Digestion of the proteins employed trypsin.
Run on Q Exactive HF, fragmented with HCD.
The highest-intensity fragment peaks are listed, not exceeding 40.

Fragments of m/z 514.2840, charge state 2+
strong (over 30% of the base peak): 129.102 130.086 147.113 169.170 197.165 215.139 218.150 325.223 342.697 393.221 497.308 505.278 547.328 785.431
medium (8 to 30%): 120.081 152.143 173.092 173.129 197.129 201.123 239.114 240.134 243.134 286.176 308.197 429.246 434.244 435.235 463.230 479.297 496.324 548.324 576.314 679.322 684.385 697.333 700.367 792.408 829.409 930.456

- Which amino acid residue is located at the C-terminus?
  K, lysine.

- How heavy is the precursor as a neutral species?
  1026.553 Da, which is the difference m/z − 1.00728 multiplied by 2.

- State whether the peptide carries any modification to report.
  No, there is none to report.

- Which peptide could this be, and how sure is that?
  ELTHLCLAK (near certain)

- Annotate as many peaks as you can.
  129.102 = y1-H2O, 215.139 = a2, 147.113 = y1, 130.086 = y1-NH3, 505.278 = p-H2O++, 547.328 = y5, 785.431 = y7, 218.150 = y2, 393.221 = y7++, 342.697 = y6++, 679.322 = b6-H2O, 684.385 = y6, 463.230 = b4-H2O, 434.244 = y4, 239.114 = int. TH, 243.134 = b2, 792.408 = b7-H2O, 576.314 = b5-H2O, 697.333 = b6, 201.123 = y2-NH3